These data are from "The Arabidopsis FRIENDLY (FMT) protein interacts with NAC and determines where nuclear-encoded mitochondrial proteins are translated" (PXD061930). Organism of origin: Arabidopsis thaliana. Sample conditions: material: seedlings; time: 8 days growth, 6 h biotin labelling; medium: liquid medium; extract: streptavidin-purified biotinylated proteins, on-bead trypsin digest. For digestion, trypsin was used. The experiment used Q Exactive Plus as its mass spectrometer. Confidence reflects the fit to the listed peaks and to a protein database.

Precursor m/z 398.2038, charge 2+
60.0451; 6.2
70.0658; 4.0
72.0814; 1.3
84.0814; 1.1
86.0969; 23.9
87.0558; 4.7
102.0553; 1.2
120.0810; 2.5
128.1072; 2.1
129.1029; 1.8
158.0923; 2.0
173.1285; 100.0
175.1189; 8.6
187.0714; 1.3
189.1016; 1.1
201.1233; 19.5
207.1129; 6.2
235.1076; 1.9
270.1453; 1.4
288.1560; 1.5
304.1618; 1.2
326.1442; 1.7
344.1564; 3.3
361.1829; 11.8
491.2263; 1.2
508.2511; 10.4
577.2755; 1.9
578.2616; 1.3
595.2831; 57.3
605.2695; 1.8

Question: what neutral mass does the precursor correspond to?
Computed: 794.393 Da. Method: (m/z − 1.00728) × 2.

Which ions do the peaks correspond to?
* 60.05 = a1+
* 86.10 = imm(L/I)
* 102.06 = imm(E)
* 120.08 = imm(F)
* 158.09 = y1-NH3+
* 173.13 = a2+
* 175.12 = y1+
* 187.07 = internal GE
* 201.12 = b2+
* 207.11 = internal SF-CO
* 235.11 = internal SF
* 270.15 = b3-H2O+
* 288.16 = b3+
* 304.16 = y2+
* 344.16 = y3-NH3+
* 361.18 = y3+
* 491.23 = y4-NH3+
* 508.25 = y4+
* 577.28 = y5-H2O+
* 578.26 = y5-NH3+
* 595.28 = y5+

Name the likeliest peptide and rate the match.
1. SLSFGER: 0.99